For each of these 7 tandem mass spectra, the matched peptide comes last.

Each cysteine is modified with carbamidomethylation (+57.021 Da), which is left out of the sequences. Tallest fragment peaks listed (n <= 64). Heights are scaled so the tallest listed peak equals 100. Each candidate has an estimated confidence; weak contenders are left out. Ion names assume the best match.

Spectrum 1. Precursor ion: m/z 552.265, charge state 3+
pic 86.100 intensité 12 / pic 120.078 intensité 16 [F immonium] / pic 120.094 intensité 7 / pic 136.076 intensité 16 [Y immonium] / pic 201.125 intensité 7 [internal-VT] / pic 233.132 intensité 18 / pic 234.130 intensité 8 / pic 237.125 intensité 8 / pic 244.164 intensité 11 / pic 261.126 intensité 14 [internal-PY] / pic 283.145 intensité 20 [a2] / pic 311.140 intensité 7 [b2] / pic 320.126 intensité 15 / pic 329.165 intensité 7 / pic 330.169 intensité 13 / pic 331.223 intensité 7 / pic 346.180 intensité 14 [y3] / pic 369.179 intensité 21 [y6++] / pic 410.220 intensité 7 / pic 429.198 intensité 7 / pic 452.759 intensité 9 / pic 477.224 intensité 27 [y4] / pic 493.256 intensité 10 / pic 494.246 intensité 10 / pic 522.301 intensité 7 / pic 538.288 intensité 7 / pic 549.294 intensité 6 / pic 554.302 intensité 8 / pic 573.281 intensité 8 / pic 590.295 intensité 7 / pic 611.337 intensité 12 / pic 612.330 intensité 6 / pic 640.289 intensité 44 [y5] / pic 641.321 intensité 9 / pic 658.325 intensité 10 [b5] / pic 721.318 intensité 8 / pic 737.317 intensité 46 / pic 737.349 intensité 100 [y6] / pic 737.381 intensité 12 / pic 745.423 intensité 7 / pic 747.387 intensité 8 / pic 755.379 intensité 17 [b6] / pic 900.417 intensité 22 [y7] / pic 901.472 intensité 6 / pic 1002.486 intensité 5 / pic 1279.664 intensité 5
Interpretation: YFVTFPYPYMNGR [99%]
Backbone bonds with an ion: 7 of 12
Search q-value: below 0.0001

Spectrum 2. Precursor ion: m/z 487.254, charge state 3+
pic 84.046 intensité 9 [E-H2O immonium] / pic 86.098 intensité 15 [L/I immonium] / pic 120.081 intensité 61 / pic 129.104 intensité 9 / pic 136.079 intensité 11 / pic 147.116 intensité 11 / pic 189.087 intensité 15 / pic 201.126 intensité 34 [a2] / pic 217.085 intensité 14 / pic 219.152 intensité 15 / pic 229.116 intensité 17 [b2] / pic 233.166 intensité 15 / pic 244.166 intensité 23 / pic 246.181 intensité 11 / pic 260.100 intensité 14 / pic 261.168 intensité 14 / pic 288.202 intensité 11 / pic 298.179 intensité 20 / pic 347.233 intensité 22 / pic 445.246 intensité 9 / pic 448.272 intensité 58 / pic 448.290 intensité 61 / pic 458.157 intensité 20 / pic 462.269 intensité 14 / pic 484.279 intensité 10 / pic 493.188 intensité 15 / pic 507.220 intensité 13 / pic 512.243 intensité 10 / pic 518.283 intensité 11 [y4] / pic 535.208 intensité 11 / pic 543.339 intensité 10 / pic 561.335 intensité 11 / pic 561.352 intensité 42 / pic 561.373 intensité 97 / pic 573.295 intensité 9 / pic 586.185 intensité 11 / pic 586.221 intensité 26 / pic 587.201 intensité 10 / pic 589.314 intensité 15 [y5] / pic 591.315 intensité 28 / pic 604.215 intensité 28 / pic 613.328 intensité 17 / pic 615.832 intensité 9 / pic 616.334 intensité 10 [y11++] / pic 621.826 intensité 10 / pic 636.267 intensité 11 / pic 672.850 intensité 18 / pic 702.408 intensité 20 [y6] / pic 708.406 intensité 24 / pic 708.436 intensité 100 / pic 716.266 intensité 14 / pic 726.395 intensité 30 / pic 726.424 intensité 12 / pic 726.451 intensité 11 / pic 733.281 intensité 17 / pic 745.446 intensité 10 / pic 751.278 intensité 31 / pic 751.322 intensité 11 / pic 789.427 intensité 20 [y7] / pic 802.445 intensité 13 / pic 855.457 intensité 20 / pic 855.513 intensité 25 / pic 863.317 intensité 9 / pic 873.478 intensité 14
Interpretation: DIINNTSLAELEK [90%]
Backbone bonds with an ion: 5 of 12
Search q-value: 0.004

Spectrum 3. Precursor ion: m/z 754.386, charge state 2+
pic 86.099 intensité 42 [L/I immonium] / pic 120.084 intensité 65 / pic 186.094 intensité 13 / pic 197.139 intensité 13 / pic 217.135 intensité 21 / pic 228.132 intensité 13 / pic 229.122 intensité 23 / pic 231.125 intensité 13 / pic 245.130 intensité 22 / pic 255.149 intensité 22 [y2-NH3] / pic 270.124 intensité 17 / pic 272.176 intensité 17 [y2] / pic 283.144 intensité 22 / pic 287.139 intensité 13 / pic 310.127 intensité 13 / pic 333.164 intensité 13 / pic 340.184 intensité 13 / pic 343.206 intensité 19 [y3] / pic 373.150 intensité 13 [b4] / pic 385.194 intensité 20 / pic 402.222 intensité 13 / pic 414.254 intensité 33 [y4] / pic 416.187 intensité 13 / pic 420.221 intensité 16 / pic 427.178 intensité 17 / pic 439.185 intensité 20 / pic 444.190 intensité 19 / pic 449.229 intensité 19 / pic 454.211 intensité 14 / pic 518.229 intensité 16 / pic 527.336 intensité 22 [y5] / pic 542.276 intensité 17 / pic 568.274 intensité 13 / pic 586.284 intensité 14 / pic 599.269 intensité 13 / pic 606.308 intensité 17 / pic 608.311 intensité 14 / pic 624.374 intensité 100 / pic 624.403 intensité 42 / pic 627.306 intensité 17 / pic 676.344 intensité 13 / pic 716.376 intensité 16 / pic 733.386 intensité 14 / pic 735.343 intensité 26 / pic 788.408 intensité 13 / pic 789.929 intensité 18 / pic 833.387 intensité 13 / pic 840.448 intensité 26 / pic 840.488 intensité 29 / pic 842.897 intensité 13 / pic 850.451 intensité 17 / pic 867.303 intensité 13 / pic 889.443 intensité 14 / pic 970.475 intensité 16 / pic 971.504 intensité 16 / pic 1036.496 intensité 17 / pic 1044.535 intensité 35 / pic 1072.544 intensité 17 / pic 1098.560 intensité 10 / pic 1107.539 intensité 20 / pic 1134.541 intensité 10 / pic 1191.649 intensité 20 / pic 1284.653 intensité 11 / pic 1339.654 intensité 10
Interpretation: MSGPPSAPQGALAAPR [90%]
Backbone bonds with an ion: 5 of 15
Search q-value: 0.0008

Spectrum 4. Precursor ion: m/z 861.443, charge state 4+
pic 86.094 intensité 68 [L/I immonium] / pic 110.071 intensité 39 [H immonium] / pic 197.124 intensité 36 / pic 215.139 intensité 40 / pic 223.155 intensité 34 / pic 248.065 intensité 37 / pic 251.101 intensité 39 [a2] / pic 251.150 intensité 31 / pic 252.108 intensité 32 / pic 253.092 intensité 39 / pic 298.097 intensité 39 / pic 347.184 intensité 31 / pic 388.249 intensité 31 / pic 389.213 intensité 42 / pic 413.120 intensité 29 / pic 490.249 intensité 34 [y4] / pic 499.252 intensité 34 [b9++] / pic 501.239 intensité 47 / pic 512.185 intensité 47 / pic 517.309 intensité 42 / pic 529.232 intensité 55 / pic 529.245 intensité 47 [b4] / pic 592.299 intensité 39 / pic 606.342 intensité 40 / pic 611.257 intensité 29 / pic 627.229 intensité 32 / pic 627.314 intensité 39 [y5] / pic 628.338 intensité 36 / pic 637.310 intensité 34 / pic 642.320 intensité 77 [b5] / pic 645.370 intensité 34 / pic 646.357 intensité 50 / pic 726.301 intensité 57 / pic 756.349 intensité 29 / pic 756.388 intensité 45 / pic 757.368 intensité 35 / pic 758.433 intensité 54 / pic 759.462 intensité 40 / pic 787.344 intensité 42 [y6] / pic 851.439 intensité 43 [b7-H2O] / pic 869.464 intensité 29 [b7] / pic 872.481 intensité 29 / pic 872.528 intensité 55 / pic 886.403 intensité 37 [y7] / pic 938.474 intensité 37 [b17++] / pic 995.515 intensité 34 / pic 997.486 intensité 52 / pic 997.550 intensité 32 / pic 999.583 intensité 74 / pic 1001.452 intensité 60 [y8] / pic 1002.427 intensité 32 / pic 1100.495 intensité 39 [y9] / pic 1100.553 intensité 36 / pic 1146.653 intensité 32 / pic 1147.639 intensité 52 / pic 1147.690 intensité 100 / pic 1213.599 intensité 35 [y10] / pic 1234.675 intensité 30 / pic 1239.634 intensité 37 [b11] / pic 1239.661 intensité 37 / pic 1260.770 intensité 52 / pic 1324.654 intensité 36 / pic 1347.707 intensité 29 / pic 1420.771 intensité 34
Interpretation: DYIHINIGALELSANHNILQIVDVCHDVEK [90%]
Backbone bonds with an ion: 13 of 29
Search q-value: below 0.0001

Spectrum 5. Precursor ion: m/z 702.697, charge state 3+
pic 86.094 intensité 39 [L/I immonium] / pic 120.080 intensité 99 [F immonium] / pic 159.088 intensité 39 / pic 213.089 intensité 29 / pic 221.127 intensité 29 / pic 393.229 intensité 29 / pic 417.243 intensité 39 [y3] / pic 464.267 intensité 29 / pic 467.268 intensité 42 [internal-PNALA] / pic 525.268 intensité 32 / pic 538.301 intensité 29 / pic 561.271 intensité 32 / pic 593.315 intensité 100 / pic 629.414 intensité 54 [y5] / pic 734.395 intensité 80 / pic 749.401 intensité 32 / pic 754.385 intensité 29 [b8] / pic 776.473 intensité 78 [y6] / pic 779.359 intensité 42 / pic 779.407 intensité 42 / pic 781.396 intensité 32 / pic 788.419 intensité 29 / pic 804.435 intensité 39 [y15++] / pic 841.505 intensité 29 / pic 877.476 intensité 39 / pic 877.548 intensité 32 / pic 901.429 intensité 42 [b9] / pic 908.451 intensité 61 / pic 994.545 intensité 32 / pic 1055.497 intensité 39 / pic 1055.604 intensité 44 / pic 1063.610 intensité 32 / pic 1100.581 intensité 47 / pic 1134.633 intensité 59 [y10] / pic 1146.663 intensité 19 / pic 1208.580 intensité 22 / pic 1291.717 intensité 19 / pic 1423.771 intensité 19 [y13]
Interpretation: SAEPNALAFAAGETFLVLER [90%]
Backbone bonds with an ion: 8 of 19
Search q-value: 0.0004

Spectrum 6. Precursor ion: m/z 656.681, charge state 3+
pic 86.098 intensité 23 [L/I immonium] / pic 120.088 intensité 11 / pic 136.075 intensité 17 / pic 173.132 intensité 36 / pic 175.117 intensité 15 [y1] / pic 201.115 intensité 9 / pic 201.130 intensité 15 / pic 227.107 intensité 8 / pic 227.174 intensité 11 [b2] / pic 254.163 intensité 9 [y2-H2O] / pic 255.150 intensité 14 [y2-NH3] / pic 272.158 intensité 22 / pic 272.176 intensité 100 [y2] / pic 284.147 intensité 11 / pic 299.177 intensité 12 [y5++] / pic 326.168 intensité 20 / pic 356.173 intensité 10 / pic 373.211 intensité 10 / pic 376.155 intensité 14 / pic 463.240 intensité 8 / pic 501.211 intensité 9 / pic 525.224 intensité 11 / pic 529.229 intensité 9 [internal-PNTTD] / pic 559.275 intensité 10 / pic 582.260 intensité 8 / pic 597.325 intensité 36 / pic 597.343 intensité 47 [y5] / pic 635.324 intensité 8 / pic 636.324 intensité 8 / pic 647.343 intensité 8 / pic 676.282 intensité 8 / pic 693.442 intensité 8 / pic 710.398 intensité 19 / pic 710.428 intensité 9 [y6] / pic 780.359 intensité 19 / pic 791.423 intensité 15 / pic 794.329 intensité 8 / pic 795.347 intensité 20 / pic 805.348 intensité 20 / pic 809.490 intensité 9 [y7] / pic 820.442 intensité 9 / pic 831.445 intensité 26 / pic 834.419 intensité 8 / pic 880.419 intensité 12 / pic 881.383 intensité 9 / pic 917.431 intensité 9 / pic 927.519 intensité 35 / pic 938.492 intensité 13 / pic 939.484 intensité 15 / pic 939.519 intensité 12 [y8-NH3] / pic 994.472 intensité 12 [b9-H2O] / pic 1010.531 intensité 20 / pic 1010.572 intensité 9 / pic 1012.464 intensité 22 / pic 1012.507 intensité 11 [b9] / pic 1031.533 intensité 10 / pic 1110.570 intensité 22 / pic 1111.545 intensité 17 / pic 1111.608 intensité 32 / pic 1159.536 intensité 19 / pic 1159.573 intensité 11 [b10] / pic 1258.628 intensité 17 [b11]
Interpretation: ILQPNTTDEFVIPLDPR [90%]
Backbone bonds with an ion: 7 of 16
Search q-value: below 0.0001

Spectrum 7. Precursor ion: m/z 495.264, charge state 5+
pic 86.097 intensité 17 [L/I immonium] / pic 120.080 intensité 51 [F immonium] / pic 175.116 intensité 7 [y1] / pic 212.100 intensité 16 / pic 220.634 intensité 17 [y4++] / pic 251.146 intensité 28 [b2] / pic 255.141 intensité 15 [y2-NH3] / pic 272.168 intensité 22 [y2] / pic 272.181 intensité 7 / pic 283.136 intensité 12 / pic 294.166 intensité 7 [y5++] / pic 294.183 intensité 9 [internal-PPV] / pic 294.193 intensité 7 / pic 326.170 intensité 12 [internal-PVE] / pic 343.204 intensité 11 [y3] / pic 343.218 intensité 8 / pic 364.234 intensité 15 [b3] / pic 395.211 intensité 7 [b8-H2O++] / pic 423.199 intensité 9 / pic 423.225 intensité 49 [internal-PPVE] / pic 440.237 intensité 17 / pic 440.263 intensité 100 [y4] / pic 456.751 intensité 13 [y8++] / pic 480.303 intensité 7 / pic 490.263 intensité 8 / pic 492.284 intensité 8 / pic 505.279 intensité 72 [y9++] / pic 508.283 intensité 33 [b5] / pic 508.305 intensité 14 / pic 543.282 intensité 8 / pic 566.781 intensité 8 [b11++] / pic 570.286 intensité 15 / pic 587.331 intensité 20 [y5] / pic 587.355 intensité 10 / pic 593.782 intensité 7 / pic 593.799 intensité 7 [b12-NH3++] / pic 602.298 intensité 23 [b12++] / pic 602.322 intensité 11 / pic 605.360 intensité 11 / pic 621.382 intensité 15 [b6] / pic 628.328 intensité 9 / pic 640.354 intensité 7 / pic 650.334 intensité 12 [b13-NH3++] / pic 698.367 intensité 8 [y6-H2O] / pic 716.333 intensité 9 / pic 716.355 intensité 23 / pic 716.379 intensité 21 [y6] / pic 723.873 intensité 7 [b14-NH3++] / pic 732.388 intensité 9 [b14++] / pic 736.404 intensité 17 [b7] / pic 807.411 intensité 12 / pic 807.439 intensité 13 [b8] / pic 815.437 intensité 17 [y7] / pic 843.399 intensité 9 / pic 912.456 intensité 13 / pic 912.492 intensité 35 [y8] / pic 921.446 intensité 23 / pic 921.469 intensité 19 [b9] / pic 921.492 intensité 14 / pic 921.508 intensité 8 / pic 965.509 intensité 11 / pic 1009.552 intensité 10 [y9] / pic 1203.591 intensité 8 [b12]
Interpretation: LHLSGIDANPNALFPPVEFPAPR [99%]
Backbone bonds with an ion: 18 of 22
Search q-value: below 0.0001

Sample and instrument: Sampled organism(s): Homo sapiens. Tryptic peptides from 4 µg cell lysate, injected onto 2 m monolithic silica C18 capillary column (100 µm i.d.), 8 h gradient at 500 nL/min, TripleTOF 5600. Digested with trypsin. Instrument: TripleTOF 5600.